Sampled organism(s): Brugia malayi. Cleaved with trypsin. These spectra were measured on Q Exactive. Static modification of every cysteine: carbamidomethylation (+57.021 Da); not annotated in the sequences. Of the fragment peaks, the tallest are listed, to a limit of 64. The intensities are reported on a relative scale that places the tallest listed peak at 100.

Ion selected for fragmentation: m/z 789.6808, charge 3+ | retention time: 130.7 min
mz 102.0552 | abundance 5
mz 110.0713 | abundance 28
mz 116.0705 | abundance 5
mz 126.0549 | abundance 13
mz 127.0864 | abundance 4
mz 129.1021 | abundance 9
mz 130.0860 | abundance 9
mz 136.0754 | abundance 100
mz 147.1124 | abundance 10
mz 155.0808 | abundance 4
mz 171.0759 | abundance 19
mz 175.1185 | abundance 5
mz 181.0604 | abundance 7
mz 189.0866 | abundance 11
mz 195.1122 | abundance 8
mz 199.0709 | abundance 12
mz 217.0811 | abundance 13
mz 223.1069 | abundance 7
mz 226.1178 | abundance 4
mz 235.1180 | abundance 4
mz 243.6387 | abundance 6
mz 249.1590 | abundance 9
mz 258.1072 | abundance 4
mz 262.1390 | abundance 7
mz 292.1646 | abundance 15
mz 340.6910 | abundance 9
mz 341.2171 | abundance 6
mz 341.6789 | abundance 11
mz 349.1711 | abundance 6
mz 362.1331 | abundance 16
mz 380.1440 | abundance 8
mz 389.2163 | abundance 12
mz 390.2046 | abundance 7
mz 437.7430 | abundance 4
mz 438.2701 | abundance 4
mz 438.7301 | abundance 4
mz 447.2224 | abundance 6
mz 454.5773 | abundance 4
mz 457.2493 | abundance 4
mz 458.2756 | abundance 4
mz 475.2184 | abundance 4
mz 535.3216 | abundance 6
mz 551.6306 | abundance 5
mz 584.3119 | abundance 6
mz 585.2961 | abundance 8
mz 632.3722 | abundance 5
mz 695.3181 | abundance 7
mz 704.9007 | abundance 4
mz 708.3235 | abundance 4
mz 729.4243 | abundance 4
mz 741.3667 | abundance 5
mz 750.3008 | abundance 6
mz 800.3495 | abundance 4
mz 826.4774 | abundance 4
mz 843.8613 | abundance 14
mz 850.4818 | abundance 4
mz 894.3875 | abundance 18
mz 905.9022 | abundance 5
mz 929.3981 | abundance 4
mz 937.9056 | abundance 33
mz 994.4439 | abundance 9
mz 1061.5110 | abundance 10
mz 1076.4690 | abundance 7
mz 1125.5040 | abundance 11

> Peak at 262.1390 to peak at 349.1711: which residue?
The gap is 87.0321, which matches serine (S), residue mass 87.0320.

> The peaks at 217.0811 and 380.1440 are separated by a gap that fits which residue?
Taking the difference yields 163.0629, in agreement with tyrosine (Y), residue mass 163.0633.

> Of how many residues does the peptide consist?
It has 22 residues.

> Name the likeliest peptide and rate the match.
ESYISTSSSYHPSM(ox)VGSTTSDK 99%

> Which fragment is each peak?
147.1124: y1, 262.1390: y2, 349.1711: y3, 695.3181: y7, 1125.5040: y11, 800.3495: y15++, 843.8613: y16++, 894.3875: y17++, 937.9056: y18++, 994.4439: y19++, 217.0811: b2, 380.1440: b3, 129.1021: y1-H2O, 130.0860: y1-NH3, 1061.5110: y11-CH4SO, 905.9022: y18-CH4SO++, 929.3981: y18-NH3++, 199.0709: b2-H2O, 362.1331: b3-H2O, 475.2184: b4-H2O, 102.0552: a1, 189.0866: a2, 235.1180: int(HP), 110.0713: H immonium, 136.0754: Y immonium

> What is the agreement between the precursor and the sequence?
The calculated m/z equals 789.6813; accordingly, the error equals -0.6 ppm.

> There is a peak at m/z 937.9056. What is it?
The ion observed at m/z 937.9056 is y18++. It represents the last 18 residues (STSSSYHPSMVGSTTSDK), charge 2+.